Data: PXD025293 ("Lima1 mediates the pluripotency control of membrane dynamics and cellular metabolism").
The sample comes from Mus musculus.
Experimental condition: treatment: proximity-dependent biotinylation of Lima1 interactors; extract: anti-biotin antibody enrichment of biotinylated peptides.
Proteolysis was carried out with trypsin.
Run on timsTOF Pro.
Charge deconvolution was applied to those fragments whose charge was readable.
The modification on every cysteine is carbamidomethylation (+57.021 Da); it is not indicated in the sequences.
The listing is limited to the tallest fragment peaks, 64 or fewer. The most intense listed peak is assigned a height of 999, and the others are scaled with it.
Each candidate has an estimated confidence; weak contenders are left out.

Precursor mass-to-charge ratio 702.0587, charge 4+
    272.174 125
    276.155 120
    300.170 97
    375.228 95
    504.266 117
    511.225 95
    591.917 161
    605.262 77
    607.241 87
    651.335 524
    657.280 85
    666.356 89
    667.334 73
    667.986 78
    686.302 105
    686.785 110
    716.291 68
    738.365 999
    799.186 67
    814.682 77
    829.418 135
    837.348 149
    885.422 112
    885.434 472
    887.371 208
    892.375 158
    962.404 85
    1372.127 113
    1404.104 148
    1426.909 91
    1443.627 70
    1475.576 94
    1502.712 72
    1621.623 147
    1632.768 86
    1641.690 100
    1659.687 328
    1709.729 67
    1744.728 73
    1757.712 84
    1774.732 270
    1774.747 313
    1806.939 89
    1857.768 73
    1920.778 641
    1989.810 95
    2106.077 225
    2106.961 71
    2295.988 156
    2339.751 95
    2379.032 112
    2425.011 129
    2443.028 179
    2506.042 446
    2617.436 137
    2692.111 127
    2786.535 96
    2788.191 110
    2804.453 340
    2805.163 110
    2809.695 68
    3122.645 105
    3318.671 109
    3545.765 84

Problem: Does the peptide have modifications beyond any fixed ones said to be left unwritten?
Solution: Yes. To report: oxidation on M3 and oxidation on M15.

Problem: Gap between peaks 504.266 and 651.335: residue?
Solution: With a residue mass of 147.068, phenylalanine (F) matches the gap of 147.069.

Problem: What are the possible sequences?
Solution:
#1 LWM(ox)TSGHWQHYSENM(ox)FSFEVEK, 99%

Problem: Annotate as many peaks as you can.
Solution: 276.155 is y2, 504.266 is y4, 651.335 is y5, 738.365 is y6, 885.434 is y7, 2506.042 is y20, 2692.111 is y21, 300.170 is b2, 1443.627 is b11, 1659.687 is b13, 887.371 is b14++, 591.917 is b14+++, 1920.778 is b15, 1641.690 is b13-H2O, 272.174 is a2

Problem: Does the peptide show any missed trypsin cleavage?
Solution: Zero.

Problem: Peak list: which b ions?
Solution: b2, b11, b13, b14 and b15.

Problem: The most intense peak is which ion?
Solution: The peak at m/z 738.365 is y6: the last 6 residues (SFEVEK), charge 1+.